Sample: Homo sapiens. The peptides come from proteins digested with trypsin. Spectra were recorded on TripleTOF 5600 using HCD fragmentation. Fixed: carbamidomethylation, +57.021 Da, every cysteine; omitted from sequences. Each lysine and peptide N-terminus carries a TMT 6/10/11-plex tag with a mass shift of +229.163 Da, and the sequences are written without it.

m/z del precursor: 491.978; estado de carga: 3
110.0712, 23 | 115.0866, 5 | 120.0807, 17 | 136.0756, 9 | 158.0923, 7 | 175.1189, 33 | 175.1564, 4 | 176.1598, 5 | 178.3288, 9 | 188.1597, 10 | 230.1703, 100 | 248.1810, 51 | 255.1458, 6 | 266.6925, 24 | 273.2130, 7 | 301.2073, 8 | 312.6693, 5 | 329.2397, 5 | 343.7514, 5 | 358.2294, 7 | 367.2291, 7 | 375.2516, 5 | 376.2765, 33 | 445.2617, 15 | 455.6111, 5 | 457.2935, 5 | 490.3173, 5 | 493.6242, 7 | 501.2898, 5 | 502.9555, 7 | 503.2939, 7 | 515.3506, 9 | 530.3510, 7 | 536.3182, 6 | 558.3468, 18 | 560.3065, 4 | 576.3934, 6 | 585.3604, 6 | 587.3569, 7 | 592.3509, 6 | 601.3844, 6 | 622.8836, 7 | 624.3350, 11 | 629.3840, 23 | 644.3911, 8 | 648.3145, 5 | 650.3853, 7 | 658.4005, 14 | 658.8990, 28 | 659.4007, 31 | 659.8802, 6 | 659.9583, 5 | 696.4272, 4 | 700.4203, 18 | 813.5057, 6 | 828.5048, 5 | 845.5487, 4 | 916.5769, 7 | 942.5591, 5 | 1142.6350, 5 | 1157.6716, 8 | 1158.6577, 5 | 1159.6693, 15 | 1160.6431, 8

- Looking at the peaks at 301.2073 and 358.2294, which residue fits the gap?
  Observed 57.0221, residue mass 57.0215, matched to glycine (G).

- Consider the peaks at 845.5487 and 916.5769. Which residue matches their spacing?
  With a residue mass of 71.0371, alanine (A) matches the gap of 71.0282.

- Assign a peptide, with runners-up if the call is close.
  AGSLAALEKR (99%)

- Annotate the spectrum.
  158.0923 -> y1-17 | 175.1189 -> y1 | 230.1703 -> intact tag | 266.6925 -> y2^2 | 273.2130 -> a1 | 301.2073 -> b1 | 358.2294 -> b2 | 445.2617 -> b3 | 515.3506 -> y2-17 | 530.3510 -> a4 | 558.3468 -> b4 | 587.3569 -> y9^2 | 601.3844 -> a5 | 629.3840 -> b5 | 644.3911 -> y3-17 | 700.4203 -> b6 | 813.5057 -> b7 | 845.5487 -> y5 | 916.5769 -> y6

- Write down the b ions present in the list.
  b1, b2, b3, b4, b5, b6 and b7.